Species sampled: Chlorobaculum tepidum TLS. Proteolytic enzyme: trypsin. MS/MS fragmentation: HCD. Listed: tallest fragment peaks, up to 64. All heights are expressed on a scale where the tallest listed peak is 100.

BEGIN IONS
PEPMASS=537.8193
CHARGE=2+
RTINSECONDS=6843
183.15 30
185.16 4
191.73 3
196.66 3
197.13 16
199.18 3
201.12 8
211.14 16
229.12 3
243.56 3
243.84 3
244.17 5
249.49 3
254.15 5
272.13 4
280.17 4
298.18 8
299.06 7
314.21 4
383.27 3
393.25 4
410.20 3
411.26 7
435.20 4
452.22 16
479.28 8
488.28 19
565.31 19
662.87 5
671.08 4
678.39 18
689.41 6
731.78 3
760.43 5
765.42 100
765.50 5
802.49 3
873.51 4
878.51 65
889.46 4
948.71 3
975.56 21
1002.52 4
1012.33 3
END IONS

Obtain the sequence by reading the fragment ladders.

A neutral mass of 1073.624 Da follows from the precursor at m/z 537.8193 with charge 2+.

Starting from water plus a proton (19.018), the y series reads from the C-terminus:
y? 452.22: +433.20 = a stretch that the mass alone does not identify
y? 565.31: +113.09 = L/I
y? 678.39: +113.08 = L/I
y? 765.42: +87.03 = S
y? 878.51: +113.09 = L/I
y? 975.56: +97.05 = P
MH+ minus the last y ion: 99.07 = V

The steps fix VPLSLL[433.20], where a mass stands for residues that they leave open. L is written for L/I.

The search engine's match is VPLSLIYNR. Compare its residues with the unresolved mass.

The gap of 433.20 is YNR, calculated 433.207.
The peptide's calculated mass is 1073.623 Da.

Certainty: almost certain, 99%
Peak assignments: [(183.15, "int. PL-CO"), (197.13, "b2"), (201.12, "int. LS"), (211.14, "int. PL"), (272.13, "y2-NH3"), (280.17, "int. PLS-H2O"), (298.18, "int. PLS"), (314.21, "int. LSL"), (411.26, "int. PLSL"), (435.20, "y3-NH3"), (452.22, "y3"), (479.28, "y8-H2O^2"), (488.28, "y8^2"), (565.31, "y4"), (678.39, "y5"), (765.42, "y6"), (878.51, "y7"), (975.56, "y8")]